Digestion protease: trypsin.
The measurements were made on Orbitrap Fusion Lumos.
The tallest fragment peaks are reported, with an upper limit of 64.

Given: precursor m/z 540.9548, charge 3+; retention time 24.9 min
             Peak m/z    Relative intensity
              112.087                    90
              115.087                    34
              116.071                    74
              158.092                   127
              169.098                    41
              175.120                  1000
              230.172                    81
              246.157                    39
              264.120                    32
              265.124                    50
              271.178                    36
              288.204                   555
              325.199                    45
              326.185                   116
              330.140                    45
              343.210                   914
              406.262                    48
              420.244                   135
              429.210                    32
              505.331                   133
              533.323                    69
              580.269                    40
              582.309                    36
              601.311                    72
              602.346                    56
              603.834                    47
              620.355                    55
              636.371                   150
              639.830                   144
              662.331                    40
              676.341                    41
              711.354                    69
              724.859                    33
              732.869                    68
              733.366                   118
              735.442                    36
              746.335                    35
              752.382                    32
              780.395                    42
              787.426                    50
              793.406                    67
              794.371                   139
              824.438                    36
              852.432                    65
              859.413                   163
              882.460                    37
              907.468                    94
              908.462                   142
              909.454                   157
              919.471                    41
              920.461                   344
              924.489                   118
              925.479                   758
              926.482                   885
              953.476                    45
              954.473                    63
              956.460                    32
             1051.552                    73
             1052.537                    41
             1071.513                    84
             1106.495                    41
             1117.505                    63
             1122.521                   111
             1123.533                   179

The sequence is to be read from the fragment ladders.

Neutral precursor mass: 1619.843 Da, from m/z 540.9548 at charge 3+.

y ions: C-terminus first, starting mass water plus a proton (19.018):
y1 175.120: +156.102 = R
y2 246.157: +71.037 = A
y3 343.210: +97.053 = P
Subtract the last y ion from the whole peptide (MH+): 1277.64 = a gap of unknown composition

In the b series, reading runs from the N-terminus and begins at a proton (1.007):
b1 420.244: +419.237 = D with the terminal +304.21
b2 533.323: +113.079 = L/I
b3 620.355: +87.032 = S
b4 780.395: +160.040 = C(+57.02)

From b 780.395, y 343.210 and the neutral mass: 498.25 = a gap of unknown composition

Together the steps give [+304.2071]-DLSC[+57.0215]{498.25}PAR, with each open stretch written as its mass. Read L as L or I.

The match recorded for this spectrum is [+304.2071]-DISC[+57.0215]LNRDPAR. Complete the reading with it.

498.25 Da is LNRD, whose residues add up to 498.255.
Calculated mass 1619.837 Da; observed 1619.843 Da.

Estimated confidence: very high
Fragment ions:
112.09	imm(R-NH3)
158.09	y1-NH3
175.12	y1
246.16	y2
325.20	y3-H2O
326.19	y3-NH3
343.21	y3
420.24	b1
505.33	a2
533.32	b2
582.31	b7++
601.31	y10++
602.35	b3-H2O
620.36	b3
639.83	b8++
711.35	y6-NH3
780.40	b4
824.44	y7-NH3
1071.51	y9-NH3